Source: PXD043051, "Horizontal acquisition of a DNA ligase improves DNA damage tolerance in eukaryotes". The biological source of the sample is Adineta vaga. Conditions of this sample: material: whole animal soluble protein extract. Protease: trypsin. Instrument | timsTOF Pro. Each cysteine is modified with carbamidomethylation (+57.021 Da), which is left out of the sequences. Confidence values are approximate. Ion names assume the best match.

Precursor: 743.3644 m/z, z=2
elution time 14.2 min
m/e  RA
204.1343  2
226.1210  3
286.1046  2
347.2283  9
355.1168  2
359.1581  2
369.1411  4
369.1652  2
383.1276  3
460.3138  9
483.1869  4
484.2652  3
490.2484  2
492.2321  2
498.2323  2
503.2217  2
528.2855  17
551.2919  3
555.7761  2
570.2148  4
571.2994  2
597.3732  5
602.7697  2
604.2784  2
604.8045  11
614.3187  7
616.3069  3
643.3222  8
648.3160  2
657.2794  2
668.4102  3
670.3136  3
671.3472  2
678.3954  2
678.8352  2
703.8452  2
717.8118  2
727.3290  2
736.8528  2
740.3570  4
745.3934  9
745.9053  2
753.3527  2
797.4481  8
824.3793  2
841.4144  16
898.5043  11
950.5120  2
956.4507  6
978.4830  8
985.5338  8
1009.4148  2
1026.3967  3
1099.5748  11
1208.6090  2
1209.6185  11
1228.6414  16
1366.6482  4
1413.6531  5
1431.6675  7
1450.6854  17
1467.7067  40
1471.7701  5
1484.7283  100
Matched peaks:
* 347.2283 = y3 +TVK
* 460.3138 = y4 +L
* 597.3732 = y5 +H
* 668.4102 = y6 +A
* 797.4481 = y7 +E
* 898.5043 = y8 +T
* 985.5338 = y9 +S
* 1099.5748 = y10 +N
* 614.3187 = y11++ +Q
* 678.8352 = y12++ +E
* 1026.3967 = b9
* 670.3136 = b12++ +LTV
* 484.2652 = y9-H2O++
* 1209.6185 = y11-H2O
* 369.1411 = b3-H2O
* 483.1869 = b4-H2O
* 570.2148 = b5-H2O
* 359.1581 = a3
Candidate sequences:
#1 EEQNSTEAHLTVK	0.99
Modified residues: none
Molecular formula: C61H100N18O25
Mass error: +2.4 ppm
Matched intensity: 24%
Bond coverage: 11 of 12
Order taken from the database: T11-V12
Looks chimeric with: IYGATHPTDPQQR/2 at m/z 742.37, with y4 528.2855, b6 643.3222, y7 841.4144, b9 956.4507, y8 978.4830